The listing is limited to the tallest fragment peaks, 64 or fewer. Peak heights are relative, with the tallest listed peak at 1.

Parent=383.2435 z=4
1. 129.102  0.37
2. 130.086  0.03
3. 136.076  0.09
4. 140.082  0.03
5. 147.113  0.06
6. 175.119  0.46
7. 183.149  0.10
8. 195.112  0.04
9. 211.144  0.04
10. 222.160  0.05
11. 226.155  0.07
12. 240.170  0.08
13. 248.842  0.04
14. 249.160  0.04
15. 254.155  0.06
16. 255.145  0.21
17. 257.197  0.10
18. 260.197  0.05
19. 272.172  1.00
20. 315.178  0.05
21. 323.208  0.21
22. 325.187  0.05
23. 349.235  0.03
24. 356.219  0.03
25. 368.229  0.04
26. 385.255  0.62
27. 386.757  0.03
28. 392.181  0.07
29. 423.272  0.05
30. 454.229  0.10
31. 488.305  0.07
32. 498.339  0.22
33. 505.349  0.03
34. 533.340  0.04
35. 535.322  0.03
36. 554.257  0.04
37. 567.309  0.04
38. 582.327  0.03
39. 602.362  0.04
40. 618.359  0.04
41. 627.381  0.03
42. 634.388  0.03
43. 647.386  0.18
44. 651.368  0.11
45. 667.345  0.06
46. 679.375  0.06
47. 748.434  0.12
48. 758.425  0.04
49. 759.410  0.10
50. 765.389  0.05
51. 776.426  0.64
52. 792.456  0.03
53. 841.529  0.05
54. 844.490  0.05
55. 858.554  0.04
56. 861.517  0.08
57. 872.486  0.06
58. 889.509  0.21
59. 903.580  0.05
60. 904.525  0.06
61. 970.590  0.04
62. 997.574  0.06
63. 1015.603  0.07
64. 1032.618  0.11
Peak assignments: y1 +R at 175.119, y2 +P at 272.172, y3 +L at 385.255, y4 +L at 498.339, y5 +E at 627.381, b2 +KK at 257.197, b2++ at 129.102, b4++ +PP at 226.155, b8 at 903.580, b9 +E at 1032.618, y2-NH3 at 255.145, y3-NH3 at 368.229, b2-NH3 at 240.170, b7-NH3++ at 386.757, internal-PL-CO at 183.149, internal-PP at 195.112, internal-PL at 211.144, internal-KPP at 323.208, internal-PLN at 325.187, internal-ELL at 356.219, internal-PLNE at 454.229, internal-PPKPL at 533.340, internal-PLNEL at 567.309, internal-PPKPLN at 647.386, internal-PKPLNE at 679.375
Interpretation: KKPPKPLNELLPR, confident, 99%
PTMs: none | Elemental formula: C71H124N20O17 | Mass error: -0.3 ppm | Intensity explained: 60% | Bond coverage: 7 of 12 | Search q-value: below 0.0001 | Measured neutral mass: 1528.945 Da

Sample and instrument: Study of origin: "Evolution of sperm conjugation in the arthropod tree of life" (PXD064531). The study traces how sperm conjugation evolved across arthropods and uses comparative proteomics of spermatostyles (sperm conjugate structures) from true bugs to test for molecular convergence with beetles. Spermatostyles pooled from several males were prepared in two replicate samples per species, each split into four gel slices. Recorded for this sample: organism: Cuerna striata; material: spermatostyles (pooled from several males); extract: SDS-PAGE gel slice, in-gel tryptic digest; fraction: gel slice 4. Digestion: trypsin. The spectra were recorded on Orbitrap Fusion Lumos.